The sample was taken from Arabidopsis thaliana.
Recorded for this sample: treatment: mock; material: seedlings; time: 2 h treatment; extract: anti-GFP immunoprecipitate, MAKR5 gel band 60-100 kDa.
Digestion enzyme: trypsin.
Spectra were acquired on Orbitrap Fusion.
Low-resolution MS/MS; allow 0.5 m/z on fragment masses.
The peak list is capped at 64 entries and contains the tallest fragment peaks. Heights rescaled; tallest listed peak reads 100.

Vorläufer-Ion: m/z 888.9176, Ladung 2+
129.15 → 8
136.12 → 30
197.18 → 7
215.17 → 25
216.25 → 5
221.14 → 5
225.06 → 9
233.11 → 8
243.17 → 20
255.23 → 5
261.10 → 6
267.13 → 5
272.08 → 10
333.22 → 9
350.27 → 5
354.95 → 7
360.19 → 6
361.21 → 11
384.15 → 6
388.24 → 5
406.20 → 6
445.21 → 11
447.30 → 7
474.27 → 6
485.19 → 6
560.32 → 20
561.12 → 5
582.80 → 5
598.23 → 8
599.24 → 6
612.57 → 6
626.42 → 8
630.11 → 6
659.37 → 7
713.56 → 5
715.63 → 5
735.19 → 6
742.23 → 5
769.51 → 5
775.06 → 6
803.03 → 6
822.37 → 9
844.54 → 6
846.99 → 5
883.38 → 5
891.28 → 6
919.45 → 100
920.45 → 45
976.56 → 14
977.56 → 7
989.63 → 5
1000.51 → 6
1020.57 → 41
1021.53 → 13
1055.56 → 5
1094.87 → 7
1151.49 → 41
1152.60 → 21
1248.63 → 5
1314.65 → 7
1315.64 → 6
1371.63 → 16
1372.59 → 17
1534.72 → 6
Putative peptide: ELYGYMTPYVSSNPR
Reliability: 0.99
Modifications: none
Monoisotopic mass: 1775.8189 Da
Mass error: +1.0 ppm
Bond coverage: 10 of 14
Order not fixed by the main ion series: E1-L2, S11-N13, P14-R15
Peak annotations:
129.15 → 8 none
136.12 → 30 imm. Y
197.18 → 7 none
215.17 → 25 a2
216.25 → 5 none
221.14 → 5 none
225.06 → 9 b2-H2O
233.11 → 8 none
243.17 → 20 b2
255.23 → 5 y2-NH3
261.10 → 6 none
267.13 → 5 none
272.08 → 10 y2
333.22 → 9 none
350.27 → 5 none
354.95 → 7 none
360.19 → 6 none
361.21 → 11 none
384.15 → 6 none
388.24 → 5 b3-H2O
406.20 → 6 b3
445.21 → 11 b4-H2O
447.30 → 7 none
474.27 → 6 none
485.19 → 6 none
560.32 → 20 y5
561.12 → 5 none
582.80 → 5 none
598.23 → 8 a5
599.24 → 6 none
612.57 → 6 none
626.42 → 8 b5
630.11 → 6 none
659.37 → 7 y6
713.56 → 5 none
715.63 → 5 none
735.19 → 6 none
742.23 → 5 none
769.51 → 5 none
775.06 → 6 none
803.03 → 6 none
822.37 → 9 y7
844.54 → 6 none
846.99 → 5 none
883.38 → 5 none
891.28 → 6 none
919.45 → 100 y8
920.45 → 45 y8 isotope
976.56 → 14 none
977.56 → 7 none
989.63 → 5 none
1000.51 → 6 none
1020.57 → 41 y9
1021.53 → 13 y9 isotope
1055.56 → 5 none
1094.87 → 7 none
1151.49 → 41 y10
1152.60 → 21 y10 isotope
1248.63 → 5 none
1314.65 → 7 y11
1315.64 → 6 y11 isotope
1371.63 → 16 y12
1372.59 → 17 none
1534.72 → 6 y13